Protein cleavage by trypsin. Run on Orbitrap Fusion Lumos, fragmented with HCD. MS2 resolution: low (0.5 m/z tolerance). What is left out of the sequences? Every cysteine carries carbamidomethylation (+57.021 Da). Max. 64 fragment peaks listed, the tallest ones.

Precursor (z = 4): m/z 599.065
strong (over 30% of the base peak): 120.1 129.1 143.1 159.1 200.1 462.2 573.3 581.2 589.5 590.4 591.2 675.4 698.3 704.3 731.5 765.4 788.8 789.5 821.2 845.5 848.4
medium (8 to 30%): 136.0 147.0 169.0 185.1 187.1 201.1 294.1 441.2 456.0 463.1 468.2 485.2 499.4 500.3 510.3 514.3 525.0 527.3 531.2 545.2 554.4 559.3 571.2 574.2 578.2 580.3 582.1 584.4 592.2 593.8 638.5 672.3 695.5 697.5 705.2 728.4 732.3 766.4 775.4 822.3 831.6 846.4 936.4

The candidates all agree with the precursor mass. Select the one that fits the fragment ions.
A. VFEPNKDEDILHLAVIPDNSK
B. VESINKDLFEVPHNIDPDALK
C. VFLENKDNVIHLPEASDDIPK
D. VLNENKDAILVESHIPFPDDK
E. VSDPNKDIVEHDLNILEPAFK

Candidate E.

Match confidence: very high, 99%
Ions assigned: imm. F = 120.1; y1-H2O = 129.1; y1 = 147.0; a2 = 159.1; b2-H2O = 169.0; b2 = 187.1; y2 = 294.1; y4 = 462.2; y4+i = 463.1; a5 or b9^2 = 485.2; y10^2 = 580.3; y5 = 591.2; b12^2 = 675.4; y18^3 = 698.3; y6 = 704.3; y20^3 = 765.4; b14^2 = 788.8; b15^2 = 845.5